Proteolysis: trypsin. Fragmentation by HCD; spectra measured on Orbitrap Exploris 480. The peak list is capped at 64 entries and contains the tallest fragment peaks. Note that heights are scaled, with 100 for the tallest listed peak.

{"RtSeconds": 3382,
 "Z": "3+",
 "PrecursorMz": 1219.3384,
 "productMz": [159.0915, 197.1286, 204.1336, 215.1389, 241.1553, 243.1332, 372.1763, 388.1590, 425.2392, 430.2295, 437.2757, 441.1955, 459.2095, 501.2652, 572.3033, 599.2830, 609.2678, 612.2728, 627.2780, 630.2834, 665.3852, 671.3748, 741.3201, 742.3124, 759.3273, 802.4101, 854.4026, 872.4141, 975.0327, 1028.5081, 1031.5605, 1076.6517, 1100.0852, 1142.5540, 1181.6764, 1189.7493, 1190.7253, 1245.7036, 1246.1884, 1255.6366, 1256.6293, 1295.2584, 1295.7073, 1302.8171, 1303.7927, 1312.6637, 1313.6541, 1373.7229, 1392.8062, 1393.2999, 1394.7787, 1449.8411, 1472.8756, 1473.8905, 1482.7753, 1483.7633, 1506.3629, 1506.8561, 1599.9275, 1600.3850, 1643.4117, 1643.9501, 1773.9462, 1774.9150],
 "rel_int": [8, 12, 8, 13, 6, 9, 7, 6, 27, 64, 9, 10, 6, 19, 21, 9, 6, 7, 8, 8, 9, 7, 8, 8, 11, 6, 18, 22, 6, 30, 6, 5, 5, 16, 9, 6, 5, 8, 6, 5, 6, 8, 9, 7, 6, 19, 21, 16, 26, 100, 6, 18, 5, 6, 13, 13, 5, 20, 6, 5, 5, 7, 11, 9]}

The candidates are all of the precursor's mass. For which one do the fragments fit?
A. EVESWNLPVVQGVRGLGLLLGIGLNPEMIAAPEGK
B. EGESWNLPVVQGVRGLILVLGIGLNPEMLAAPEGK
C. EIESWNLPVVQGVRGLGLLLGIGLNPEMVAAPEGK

Which one? C, EIESWNLPVVQGVRGLGLLLGIGLNPEMVAAPEGK. Match counts for b and y ions: 4 for A, 4 for B and 18 for C.

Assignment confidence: high
Peak labels:
- y4, 430.23
- y10, 1028.51
- y28^2, 1392.81
- b7, 872.41
- y6, 572.30
- y13, 1312.66
- y5, 501.27
- b7-H2O, 854.40
- y11, 1142.55
- a2, 215.14
- y15, 1482.78
- internal PV, 197.13
- b6, 759.33
- b4-H2O, 441.20
- b2, 243.13
- internal PEMVAA, 599.28
- b5-H2O, 627.28
- y2, 204.13
- b6-NH3, 742.31
- b6-H2O, 741.32
- Imm-W, 159.09
- b3, 372.18
- y7, 671.37
- y8, 802.41
- b4, 459.21
- internal SWN, 388.16
- y12 M+1, 1256.63
- y30^2, 1506.36
- y12, 1255.64